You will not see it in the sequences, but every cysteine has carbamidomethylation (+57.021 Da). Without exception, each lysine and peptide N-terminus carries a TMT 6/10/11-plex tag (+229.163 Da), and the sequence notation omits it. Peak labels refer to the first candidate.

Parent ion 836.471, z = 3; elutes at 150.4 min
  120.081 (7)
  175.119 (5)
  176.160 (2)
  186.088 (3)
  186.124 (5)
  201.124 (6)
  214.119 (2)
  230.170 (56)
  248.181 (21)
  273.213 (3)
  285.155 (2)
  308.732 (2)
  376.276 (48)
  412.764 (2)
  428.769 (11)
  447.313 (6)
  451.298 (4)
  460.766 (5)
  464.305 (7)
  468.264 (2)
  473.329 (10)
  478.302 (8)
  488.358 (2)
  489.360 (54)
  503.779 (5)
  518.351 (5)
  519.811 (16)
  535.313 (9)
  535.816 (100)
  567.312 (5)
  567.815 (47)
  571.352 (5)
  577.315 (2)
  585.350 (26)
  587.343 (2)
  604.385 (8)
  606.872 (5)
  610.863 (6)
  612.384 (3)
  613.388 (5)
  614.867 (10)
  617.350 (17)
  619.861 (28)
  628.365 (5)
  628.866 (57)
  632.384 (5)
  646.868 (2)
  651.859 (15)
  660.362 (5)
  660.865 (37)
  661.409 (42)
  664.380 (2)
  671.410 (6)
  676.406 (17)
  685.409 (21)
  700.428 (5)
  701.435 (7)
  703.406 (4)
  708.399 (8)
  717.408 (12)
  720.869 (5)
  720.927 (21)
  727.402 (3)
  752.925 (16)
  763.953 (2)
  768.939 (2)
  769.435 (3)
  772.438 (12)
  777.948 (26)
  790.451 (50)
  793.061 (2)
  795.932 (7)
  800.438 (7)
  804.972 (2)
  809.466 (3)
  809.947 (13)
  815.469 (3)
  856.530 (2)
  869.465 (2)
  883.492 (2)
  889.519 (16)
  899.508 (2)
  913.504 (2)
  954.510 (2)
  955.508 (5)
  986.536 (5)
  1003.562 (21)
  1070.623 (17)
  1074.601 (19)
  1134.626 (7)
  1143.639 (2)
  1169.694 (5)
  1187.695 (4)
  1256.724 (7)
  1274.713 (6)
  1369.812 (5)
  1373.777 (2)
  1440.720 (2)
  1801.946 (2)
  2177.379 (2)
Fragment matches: 376.276 [y1 +K], 489.360 [y2 +L], 604.385 [y3 +D], 661.409 [y4 +G], 790.451 [y5 +E], 889.519 [y6 +V], 1003.562 [y7 +N], 1074.601 [y8 +A], 1274.713 [y10 +SL], 1373.777 [y11 +V], 460.766 [b4(2+)], 1134.626 [b6 +VD], 567.815 [b6(2+)], 617.350 [b7(2+) +V], 660.865 [b8(2+) +S], 717.408 [b9(2+) +L], 752.925 [b10(2+) +A], 809.947 [b11(2+) +N], 772.438 [y5-H2O], 986.536 [y7-NH3], 856.530 [b4-CH4SO], 1070.623 [b6-CH4SO], 1169.694 [b7-CH4SO], 1256.724 [b8-CH4SO], 651.859 [b8-H2O(2+)], 1369.812 [b9-CH4SO], 708.399 [b9-H2O(2+)], 186.088 [internal AN], 186.124 [internal NV-CO], 201.124 [internal SL], 214.119 [internal NV], 285.155 [internal ANV], 230.170 [intact tag]
Suggested sequence: M(ox)KGEVDVSLANVEGDLK 99%
PTMs: oxidation on M1
Calculated monoisotopic mass: 2506.3921 Da
Cleavages seen: 12 of 16
Protein: Neuroblast differentiation-associated protein AHNAK (AHNAK, Q09666)
Residues: 3233-3249
Precursor neutral mass: 2506.391 Da
Residues whose order the peaks leave open: M1-E4, V5-D6

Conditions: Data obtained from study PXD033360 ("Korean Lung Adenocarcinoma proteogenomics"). Sample from Homo sapiens. Experimental condition: material: lung tissue; clinical group: never-smoker lung adenocarcinoma without EGFR or ALK alteration; extract: tryptic peptides, high-pH reversed-phase fraction, global proteome; fraction: 18. Protease used: trypsin. Run on Q Exactive, fragmented with HCD.